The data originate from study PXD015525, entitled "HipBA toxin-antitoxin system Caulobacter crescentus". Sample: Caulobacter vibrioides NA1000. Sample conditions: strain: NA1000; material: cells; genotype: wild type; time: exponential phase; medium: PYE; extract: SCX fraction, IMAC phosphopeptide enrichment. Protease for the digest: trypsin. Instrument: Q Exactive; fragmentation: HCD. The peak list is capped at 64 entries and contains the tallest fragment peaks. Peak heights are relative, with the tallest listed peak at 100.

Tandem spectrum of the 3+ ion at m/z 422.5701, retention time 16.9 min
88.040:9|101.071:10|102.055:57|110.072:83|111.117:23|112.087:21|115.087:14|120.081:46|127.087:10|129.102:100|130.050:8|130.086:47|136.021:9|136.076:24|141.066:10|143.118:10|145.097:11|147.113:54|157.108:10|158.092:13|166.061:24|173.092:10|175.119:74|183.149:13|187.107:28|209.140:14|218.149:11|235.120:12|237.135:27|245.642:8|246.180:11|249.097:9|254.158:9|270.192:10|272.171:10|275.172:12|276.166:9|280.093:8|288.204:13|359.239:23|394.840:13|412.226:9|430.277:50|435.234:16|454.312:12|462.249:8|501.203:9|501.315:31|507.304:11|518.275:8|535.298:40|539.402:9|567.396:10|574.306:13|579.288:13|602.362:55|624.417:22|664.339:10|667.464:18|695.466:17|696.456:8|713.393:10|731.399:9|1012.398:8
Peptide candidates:
1) HVGQIETAAALR - 99%
Explained intensity: 43% | Protein's organism: Caulobacter vibrioides | Neutral mass: 1264.688 Da
Ion assignments: [(101.071, "immonium Q"), (102.055, "immonium E"), (110.072, "immonium H"), (112.087, "immonium R-NH3"), (157.108, "y(1)-H2O"), (158.092, "y(1)-NH3"), (175.119, "y(1)"), (209.140, "a(2)"), (237.135, "b(2)"), (288.204, "y(2)"), (359.239, "y(3)"), (430.277, "y(4)"), (501.315, "y(5)"), (507.304, "a(5)"), (518.275, "b(5)-NH3"), (535.298, "b(5)"), (602.362, "y(6)"), (664.339, "b(6)"), (713.393, "y(7)-H2O"), (731.399, "y(7)")]
Probable co-eluting peptide: RLLAIGAK (2+, m/z 421.28): y(1) 147.113, y(2) 218.149, b(2) 270.192, y(3) 275.172, b(4) 454.312, b(5) 567.396, b(6) 624.417